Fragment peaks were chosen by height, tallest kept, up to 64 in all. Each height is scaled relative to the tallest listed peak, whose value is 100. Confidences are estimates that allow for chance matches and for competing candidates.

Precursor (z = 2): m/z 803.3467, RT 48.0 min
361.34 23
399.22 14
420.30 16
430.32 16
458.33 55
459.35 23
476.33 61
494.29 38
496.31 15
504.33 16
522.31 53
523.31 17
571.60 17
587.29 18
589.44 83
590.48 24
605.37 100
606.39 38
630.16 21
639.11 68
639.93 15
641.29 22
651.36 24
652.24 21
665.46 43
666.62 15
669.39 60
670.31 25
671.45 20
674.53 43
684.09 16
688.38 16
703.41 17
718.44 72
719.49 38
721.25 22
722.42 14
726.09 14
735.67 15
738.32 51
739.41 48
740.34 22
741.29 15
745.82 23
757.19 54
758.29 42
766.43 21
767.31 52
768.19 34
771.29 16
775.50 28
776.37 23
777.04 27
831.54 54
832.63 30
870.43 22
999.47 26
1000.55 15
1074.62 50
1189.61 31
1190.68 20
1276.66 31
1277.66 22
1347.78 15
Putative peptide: EEASDY(+79.97)LELDTIK (98%)
Formula: C66H105N14O30P
Backbone bonds with an ion: 9 of 12
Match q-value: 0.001
Source protein: Endoplasmin (HSP90B1, P14625)
Species: Homo sapiens
What each peak is:
mz,ion
361.34,y3+
399.22,b4-H2O+
476.33,y4+
504.33,a5+
589.44,y5+
590.48,y5+ iso1
639.11,y10++
674.53,y11++
718.44,y6+
719.49,y6+ iso1
831.54,y7+
832.63,y7+ iso1
870.43,b7-H2O+
999.47,b8-H2O+
1000.55,b8-H2O+ iso1
1074.62,y8+
1189.61,y9+
1190.68,y9+ iso1
1276.66,y10+
1277.66,y10+ iso1
1347.78,y11+

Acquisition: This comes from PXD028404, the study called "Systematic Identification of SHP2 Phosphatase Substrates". organism=Homo sapiens. The sample: strain: HEK293 SHP2 knockout; material: cells; genotype: wild-type SHP2; treatment: EGF; extract: global, PT66 phosphotyrosine antibody and PolyMAC enrichment. The digest was prepared with trypsin. The instrument in this experiment was LTQ Orbitrap Velos; ions were fragmented by CID. The fragment scans are low resolution (about ±0.5 m/z).